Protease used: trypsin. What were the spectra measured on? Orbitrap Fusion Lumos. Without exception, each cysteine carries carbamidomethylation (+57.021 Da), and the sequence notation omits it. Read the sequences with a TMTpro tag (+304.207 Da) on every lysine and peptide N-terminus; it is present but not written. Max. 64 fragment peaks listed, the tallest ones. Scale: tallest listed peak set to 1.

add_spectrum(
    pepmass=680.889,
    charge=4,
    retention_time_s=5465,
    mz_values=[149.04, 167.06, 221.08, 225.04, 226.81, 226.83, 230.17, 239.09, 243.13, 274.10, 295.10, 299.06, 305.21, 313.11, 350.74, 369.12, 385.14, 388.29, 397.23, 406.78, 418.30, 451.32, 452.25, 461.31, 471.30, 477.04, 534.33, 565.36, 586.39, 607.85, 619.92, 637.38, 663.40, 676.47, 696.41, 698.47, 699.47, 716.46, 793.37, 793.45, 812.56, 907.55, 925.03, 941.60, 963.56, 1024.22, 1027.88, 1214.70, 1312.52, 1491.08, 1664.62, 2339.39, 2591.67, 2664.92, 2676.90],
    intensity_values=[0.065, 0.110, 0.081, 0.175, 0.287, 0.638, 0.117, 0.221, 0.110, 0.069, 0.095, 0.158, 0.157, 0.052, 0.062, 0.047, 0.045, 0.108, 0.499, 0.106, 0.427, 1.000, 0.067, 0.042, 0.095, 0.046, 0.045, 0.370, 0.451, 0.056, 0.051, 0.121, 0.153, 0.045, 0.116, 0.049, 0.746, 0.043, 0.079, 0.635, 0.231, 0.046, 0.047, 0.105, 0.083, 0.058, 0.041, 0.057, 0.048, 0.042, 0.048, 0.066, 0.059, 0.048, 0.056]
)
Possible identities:
  IPALIESGELESTIGLPMNK	almost certain
Modified residues: only the fixed ones
Bond coverage: 11 of 19
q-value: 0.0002
Residues the ladder does not order: P2-A3, S7-E9, L10-I14, G15-L16
Annotation: int(IE) (243.13) | int(ESG) (274.10) | whole tag (305.21) | y4++ (397.23) | b1 (418.30) | y1 (451.32) | y2 (565.36) | b3 (586.39) | y3 (696.41) | b4 (699.47) | y4 (793.45) | b5 (812.56) | b6 (941.60) | y6 (963.56) | b9 (1214.70)